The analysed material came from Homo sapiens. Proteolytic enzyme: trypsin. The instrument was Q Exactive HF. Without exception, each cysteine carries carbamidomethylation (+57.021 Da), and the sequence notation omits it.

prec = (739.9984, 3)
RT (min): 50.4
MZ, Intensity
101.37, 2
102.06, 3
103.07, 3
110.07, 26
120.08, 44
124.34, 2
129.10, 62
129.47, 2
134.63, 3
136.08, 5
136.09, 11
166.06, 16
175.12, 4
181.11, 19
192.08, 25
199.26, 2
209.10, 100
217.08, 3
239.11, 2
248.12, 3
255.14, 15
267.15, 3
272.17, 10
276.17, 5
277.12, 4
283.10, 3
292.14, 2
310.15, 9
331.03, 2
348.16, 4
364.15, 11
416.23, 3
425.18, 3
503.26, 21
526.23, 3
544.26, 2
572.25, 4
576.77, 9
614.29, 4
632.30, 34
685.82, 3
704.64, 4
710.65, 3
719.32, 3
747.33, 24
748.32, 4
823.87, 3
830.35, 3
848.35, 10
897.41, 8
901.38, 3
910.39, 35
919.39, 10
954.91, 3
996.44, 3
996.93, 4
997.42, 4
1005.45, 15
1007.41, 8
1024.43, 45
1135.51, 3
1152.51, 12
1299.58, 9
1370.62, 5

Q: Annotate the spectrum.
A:
175.12 y1 +R
272.17 y2 +P
416.23 y4 +GS
503.26 y5 +S
632.30 y6 +E
747.33 y7 +D
910.39 y8 +Y
1024.43 y9 +N
1152.51 y10 +K
576.77 y10^2
1299.58 y11 +F
1370.62 y12 +A
685.82 y12^2
823.87 y14^2 +FE
897.41 y15^2 +F
954.91 y16^2 +D
1005.45 y17^2 +T
209.10 b2 +AH
310.15 b3 +T
425.18 b4 +D
572.25 b5 +F
719.32 b6 +F
848.35 b7 +E
919.39 b8 +A
255.14 y2-NH3
614.29 y6-H2O
1007.41 y9-NH3
1135.51 y10-NH3
996.44 y17-H2O^2
996.93 y17-NH3^2
292.14 b3-H2O
830.35 b7-H2O
901.38 b8-H2O
181.11 a2
217.08 TD internal
239.11 HT internal
276.17 FK internal
277.12 FE internal
348.16 FEA internal
364.15 TDF internal
102.06 imm. E
110.07 imm. H
120.08 imm. F
136.08 imm. Y

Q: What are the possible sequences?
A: AHTDFFEAFKNYDESGSPR (0.99)

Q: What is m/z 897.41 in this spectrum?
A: Peak at m/z 897.41, assigned y15^2: the last 15 residues (FFEAFKNYDESGSPR), charge 2+.

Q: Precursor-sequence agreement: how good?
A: Calculated m/z 739.9994 implies an error of -1.3 ppm.